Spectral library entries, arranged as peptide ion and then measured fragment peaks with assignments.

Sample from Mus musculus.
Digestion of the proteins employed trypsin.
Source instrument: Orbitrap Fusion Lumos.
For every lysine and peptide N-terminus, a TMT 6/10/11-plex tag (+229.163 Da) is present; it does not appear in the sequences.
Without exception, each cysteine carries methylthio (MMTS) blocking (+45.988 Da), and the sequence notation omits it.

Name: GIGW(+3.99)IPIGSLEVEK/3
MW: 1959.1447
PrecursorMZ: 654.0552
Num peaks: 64
102.055 7 imm. E
120.081 10
146.060 7
174.055 12
178.324 11
183.113 6 internal SL-H2O
183.149 44 internal IP-CO
199.108 7
201.123 14 internal SL
211.144 18 internal IP
215.139 5 internal LE-CO
227.102 19
229.118 6 internal EV
230.170 44 whole tag
240.134 9
243.134 8 internal LE
268.165 17 internal PIG
324.189 6
337.187 19
340.187 11
355.198 9 internal PIGS
357.729 6
376.276 66 y1+
400.276 17 b2+
429.258 11
449.277 14
450.271 5
457.297 14 b3+
474.324 59
487.308 9 y2-H2O+
500.313 5
505.318 87 y2+
514.311 5
535.301 13
539.339 10
555.389 8
597.324 6 internal PIGSLE
601.356 6
604.387 75 y3+
636.383 11
640.841 5
641.341 40
647.372 98 b4+
697.883 12
715.419 12 y4-H2O+
732.461 42 a5+
733.429 69 y4+
754.426 8
760.456 100 b5+
788.450 13
818.946 6
828.517 7
829.476 5
846.513 14 y5+
867.473 6
933.546 12 y6+
970.592 11 b7+
972.554 6 y7-H2O+
990.566 39 y7+
1096.632 6 b9-H2O+
1104.652 6
1114.646 7 b9+
1200.704 10 y9+
1201.706 10 y9+ M+1
Confidence in the match: highly likely

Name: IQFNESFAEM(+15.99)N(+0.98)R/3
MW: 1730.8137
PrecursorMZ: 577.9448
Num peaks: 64
102.055 22 imm. E
110.071 14
120.081 100 imm. F
123.080 7
147.113 6
169.086 8
175.119 15 y1+
178.323 36
199.107 5
207.112 11
221.084 9
226.082 6
227.102 13
230.113 5
230.170 58 whole tag
239.095 15
240.095 6
241.082 6
248.180 14
262.119 9 internal FN
290.146 12 y2+
299.062 9
315.259 11 a1+
330.270 6
332.127 7
343.254 32 b1+
355.070 13
356.070 18
360.281 6
373.182 9 y3-CH4SO+
376.275 84
418.995 6
419.995 9
431.237 10
437.180 14 y3+
442.178 11
443.318 6 a2+
457.235 8
463.307 11
471.312 92 b2+
487.307 7
489.359 9
502.225 13 y4-CH4SO+
504.333 19
560.338 13
566.223 20 y4+
570.380 9
573.262 44 y5-CH4SO+
590.385 11 a3+
605.381 10
618.380 36 b3+
637.260 44 y5+
704.426 6 a4+
720.330 32 y6-CH4SO+
729.370 6
732.423 33 b4+
748.410 8
784.328 22 y6+
807.361 21 y7-CH4SO+
861.465 19 b5+
871.359 12 y7+
930.485 18 b6-H2O+
936.402 8 y8-CH4SO+
948.495 11 b6+
Confidence in the match: almost certain

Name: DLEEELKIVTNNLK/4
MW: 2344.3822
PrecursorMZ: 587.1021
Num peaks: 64
102.055 7 imm. E
173.149 5
199.133 6
230.170 94 whole tag
313.244 7
330.270 8
331.218 13
345.197 10 b1+
359.213 48
376.275 56 y1+
386.260 8
402.255 6
416.252 20
444.301 9
444.763 8
452.778 20
457.770 9
458.280 12 b2+
466.776 60
471.349 6 y2-H2O+
472.296 30
489.323 10
489.359 15 y2+
493.289 7
499.344 7
501.305 14
515.303 5
515.339 35
530.315 5
536.806 6
543.813 4
544.821 31
549.813 16
556.329 5
558.308 19
558.818 100
559.347 9
559.433 10
564.326 9
572.324 9
573.332 70
578.324 49
603.402 11 y3+
644.382 6
658.379 73 b7++
700.418 6 y4-NH3+
703.377 5
714.921 32 b8++
716.366 12 b4+
717.445 6 y4+
764.455 14 b9++
801.466 13 y5-NH3+
814.979 5 b10++
818.492 12 y5+
844.423 8
845.408 21 b5+
861.450 15
872.000 5 b11++
872.500 6 b11++ M+1
929.021 5 b12++
929.522 8 b12++ M+1
932.543 5
1016.524 8
1018.536 6
Confidence in the match: almost certain